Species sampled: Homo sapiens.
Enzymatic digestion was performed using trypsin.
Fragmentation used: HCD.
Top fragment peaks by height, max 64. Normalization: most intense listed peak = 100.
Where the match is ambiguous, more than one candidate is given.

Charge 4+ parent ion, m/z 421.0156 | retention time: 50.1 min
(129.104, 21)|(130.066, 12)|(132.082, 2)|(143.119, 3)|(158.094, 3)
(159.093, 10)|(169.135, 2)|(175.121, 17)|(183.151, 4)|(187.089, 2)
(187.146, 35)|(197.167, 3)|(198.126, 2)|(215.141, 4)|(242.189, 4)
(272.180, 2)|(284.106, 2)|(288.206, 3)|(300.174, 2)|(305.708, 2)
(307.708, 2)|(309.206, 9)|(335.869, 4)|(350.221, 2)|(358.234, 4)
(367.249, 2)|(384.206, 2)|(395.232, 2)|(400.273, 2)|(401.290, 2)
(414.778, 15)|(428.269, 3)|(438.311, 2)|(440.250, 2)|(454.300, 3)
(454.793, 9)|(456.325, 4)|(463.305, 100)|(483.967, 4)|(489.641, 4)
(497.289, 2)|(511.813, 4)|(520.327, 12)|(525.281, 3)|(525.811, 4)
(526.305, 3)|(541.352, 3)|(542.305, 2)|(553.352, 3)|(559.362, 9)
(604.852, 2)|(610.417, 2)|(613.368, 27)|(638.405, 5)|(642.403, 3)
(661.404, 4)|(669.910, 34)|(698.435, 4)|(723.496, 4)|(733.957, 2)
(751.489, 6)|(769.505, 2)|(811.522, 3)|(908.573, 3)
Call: TLKLWNPLRGTLLR (0.99)
Molecular formula: C78H133N23O18
Theoretical neutral mass: 1680.0199 Da
Precursor error: +8.0 ppm
Cleavages seen: 11 of 13
Source protein: WD repeat domain-containing protein 83 (WDR83, Q9BRX9)
Species: Homo sapiens
Residues whose order the peaks leave open: T1-L2, G10-T11
Fragment ions: 463.305 -> y8^2, 187.146 -> a2, 669.910 -> y11^2, 613.368 -> y10^2, 175.121 -> y1, 414.778 -> y7^2, 520.327 -> y9^2, 159.093 -> imm W, 559.362 -> y5, 454.793 -> y8-NH3^2, 309.206 -> y8^3, 638.405 -> internal PLRGTL, 489.641 -> y12^3, 698.435 -> y6-NH3, 511.813 -> y9-NH3^2, 456.325 -> b4, 215.141 -> b2, 358.234 -> y6^2, 242.189 -> internal LK, 158.094 -> y1-NH3, 288.206 -> y2, 908.573 -> y8-NH3, 811.522 -> y7-NH3, 428.269 -> internal KLW, 642.403 -> b5, 541.352 -> y5-H2O, 454.300 -> y8-H2O^2, 438.311 -> b4-H2O, 300.174 -> internal LW, 401.290 -> y3, 604.852 -> y10-NH3^2, 272.180 -> internal LW-CO, 733.957 -> y12^2, 367.249 -> internal PLR